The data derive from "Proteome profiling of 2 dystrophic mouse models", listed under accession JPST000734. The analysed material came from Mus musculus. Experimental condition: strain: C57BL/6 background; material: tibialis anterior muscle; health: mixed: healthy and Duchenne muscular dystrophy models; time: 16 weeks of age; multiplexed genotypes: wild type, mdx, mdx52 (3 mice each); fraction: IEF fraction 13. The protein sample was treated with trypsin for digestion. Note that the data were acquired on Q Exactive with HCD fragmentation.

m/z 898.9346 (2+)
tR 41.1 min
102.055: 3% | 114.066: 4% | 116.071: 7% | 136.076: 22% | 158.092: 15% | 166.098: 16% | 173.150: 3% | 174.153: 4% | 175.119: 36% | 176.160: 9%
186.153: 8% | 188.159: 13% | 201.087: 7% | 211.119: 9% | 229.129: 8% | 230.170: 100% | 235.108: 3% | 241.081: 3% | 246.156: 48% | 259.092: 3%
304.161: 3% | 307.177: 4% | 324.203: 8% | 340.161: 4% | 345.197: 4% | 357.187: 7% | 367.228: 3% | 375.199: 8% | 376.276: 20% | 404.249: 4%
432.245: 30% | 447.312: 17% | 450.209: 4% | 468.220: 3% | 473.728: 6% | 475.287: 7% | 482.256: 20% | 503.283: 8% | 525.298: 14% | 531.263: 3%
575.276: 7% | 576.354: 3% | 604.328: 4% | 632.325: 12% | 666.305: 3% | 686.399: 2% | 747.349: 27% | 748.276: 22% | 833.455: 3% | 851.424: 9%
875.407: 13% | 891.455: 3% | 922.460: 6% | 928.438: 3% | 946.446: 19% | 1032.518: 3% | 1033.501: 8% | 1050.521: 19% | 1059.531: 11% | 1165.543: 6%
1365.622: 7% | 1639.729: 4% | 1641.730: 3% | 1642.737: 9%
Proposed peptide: [+229.1629]-W[+15.9949]AEDQALYAEEAR
Assignment confidence: high
Theoretical neutral mass: 1795.8580 Da; Error: -1.9 ppm; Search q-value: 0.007; Protein match: Synemin (Synm, Q70IV5); Taxon: Mus musculus; Measured neutral mass: 1795.855 Da
Fragment matches: 102.055 (imm E), 136.076 (imm Y), 158.092 (y1-NH3), 175.119 (y1), 201.087 (int AE), 229.129 (y2-NH3), 230.170 (tag ion), 235.108 (int YA), 241.081 (int EE-H2O), 246.156 (y2), 259.092 (int EE), 357.187 (y3-H2O), 375.199 (y3), 404.249 (a1), 432.245 (b1), 475.287 (a2), 503.283 (b2), 575.276 (y5), 604.328 (a3), 632.325 (b3), 747.349 (b4), 851.424 (y7), 875.407 (b5), 922.460 (y8), 928.438 (b6-H2O), 946.446 (b6), 1032.518 (y9-H2O), 1033.501 (y9-NH3), 1050.521 (y9), 1059.531 (b7), 1165.543 (y10), 1365.622 (y12)